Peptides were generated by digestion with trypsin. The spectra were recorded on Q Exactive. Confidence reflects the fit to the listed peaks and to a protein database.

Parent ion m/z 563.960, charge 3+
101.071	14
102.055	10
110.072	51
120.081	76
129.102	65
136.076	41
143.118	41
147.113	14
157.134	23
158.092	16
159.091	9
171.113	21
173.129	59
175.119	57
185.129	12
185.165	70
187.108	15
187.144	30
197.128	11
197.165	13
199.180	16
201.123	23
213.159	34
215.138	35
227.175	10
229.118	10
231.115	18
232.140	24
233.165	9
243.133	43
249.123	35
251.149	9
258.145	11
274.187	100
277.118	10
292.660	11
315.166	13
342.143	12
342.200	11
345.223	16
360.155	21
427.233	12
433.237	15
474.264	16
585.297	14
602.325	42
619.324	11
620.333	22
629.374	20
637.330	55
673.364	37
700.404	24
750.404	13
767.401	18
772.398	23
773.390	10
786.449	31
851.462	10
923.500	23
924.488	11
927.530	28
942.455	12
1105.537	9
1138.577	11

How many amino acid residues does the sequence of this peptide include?
A total of 16 residues.

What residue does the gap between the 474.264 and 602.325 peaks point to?
Between the peaks lies a gap of 128.061, matching glutamine (Q), for which the residue mass is 128.059.

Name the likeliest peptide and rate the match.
{"AVIDSVTSDSIQEIGR": "99%"}

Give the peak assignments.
[(101.07, "immonium Q"), (102.06, "immonium E"), (143.12, "a2"), (158.09, "y1-NH3"), (171.11, "b2"), (175.12, "y1"), (232.14, "y2"), (292.66, "y5-H2O(2+)"), (345.22, "y3"), (474.26, "y4"), (585.30, "y5-NH3"), (602.33, "y5"), (637.33, "y12-H2O(2+)"), (773.39, "b8"), (1105.54, "y10")]